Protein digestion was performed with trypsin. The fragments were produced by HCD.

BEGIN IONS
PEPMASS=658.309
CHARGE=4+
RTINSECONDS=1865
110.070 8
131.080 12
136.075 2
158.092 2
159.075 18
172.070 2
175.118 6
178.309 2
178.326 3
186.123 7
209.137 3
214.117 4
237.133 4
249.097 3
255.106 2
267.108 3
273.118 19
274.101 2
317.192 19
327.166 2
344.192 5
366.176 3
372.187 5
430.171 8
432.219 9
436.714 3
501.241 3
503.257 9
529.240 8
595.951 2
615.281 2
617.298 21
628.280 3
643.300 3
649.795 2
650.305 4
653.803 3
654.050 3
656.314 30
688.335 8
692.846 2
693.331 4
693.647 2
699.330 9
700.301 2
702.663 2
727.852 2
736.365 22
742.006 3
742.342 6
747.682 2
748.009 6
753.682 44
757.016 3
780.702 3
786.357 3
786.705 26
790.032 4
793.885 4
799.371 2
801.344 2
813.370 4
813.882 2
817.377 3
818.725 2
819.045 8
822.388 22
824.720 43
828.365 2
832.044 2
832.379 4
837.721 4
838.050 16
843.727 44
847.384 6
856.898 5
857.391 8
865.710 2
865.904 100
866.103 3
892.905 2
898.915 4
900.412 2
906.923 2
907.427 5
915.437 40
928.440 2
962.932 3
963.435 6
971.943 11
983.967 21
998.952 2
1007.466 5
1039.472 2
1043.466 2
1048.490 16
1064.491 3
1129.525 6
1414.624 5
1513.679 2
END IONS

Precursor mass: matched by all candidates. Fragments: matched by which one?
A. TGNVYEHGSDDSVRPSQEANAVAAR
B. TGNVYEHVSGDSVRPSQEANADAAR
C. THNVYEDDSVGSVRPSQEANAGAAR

Pick B, TGNVYEHVSGDSVRPSQEANADAAR. Ion matches (b and y): 15 for A, 32 for B and 4 for C.

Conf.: confident, 99%
Identified fragments:
m/z 110.070: Imm-H
m/z 131.080: a(2)
m/z 136.075: Imm-Y
m/z 158.092: y(1)-NH3
m/z 159.075: b(2)
m/z 172.070: internal-GN
m/z 175.118: y(1)
m/z 186.123: internal-NV-CO
m/z 209.137: internal-HV-CO
m/z 214.117: internal-NV
m/z 237.133: internal-HV
m/z 249.097: internal-EH-H2O
m/z 255.106: b(3)-H2O
m/z 267.108: internal-EH
m/z 273.118: b(3)
m/z 317.192: y(3)
m/z 344.192: a(4)
m/z 366.176: internal-EHV
m/z 372.187: b(4)
m/z 430.171: internal-YEH
m/z 432.219: y(4)
m/z 501.241: b(14)³⁺
m/z 503.257: y(5)
m/z 529.240: internal-VYEH
m/z 617.298: y(6)
m/z 653.803: p-H2O⁴⁺
m/z 654.050: p-NH3⁴⁺
m/z 656.314: y(19)³⁺
m/z 688.335: y(7)
m/z 692.846: y(13)²⁺
m/z 699.330: y(20)³⁺
m/z 727.852: y(14)-NH3²⁺
m/z 736.365: y(14)²⁺
m/z 742.342: b(14)-H2O²⁺
m/z 753.682: y(21)³⁺
m/z 786.705: y(22)³⁺
m/z 793.885: y(15)²⁺
m/z 799.371: y(8)-H2O
m/z 801.344: b(7)
m/z 813.882: y(16)-NH3²⁺
m/z 817.377: y(8)
m/z 822.388: y(16)²⁺
m/z 824.720: y(23)³⁺
m/z 843.727: y(24)³⁺
m/z 856.898: y(17)-H2O²⁺
m/z 857.391: y(17)-NH3²⁺
m/z 865.904: y(17)²⁺
m/z 898.915: b(17)-NH3²⁺
m/z 900.412: b(8)
m/z 906.923: y(18)-NH3²⁺
m/z 907.427: b(17)²⁺
m/z 915.437: y(18)²⁺
m/z 962.932: b(18)-H2O²⁺
m/z 963.435: b(18)-NH3²⁺
m/z 971.943: b(18)²⁺
m/z 983.967: y(19)²⁺
m/z 998.952: b(19)-NH3²⁺
m/z 1007.466: b(19)²⁺
m/z 1048.490: y(20)²⁺
m/z 1064.491: b(20)²⁺
m/z 1129.525: y(11)